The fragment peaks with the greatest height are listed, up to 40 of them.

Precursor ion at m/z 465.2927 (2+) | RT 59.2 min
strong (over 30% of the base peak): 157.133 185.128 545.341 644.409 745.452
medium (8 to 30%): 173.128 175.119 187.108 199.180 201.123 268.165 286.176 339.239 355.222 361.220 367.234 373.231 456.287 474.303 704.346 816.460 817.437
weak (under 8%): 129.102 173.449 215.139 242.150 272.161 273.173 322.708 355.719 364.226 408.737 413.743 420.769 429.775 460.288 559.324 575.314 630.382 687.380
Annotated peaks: 175.12 is y1 +R; 361.22 is y2 +K(+58.01); 474.30 is y3 +I; 545.34 is y4 +A; 273.17 is y4^2+; 644.41 is y5 +V; 322.71 is y5^2+; 745.45 is y6 +T; 373.23 is y6^2+; 429.78 is y7^2+ +L; 185.13 is b2 +AL; 286.18 is b3 +T; 364.23 is y6-18^2+; 420.77 is y7-18^2+; 268.17 is b3-18; 367.23 is b4-18; 157.13 is a2; 173.13 is internal-TV-28; 201.12 is internal-TV; 215.14 is internal-LT; 272.16 is internal-TVA
Leading candidate: ALTVAIK(+58.01)R, 0.75
Neutral mass: 928.571 Da

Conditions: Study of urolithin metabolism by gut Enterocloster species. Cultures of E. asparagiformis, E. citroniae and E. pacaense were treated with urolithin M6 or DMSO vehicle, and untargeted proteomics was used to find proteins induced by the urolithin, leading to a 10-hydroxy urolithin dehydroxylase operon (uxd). Conditions of this sample: material: cell lysate; treatment: vehicle (DMSO); time: 4 h. Digestion of the proteins employed trypsin. Data acquired on Orbitrap Fusion.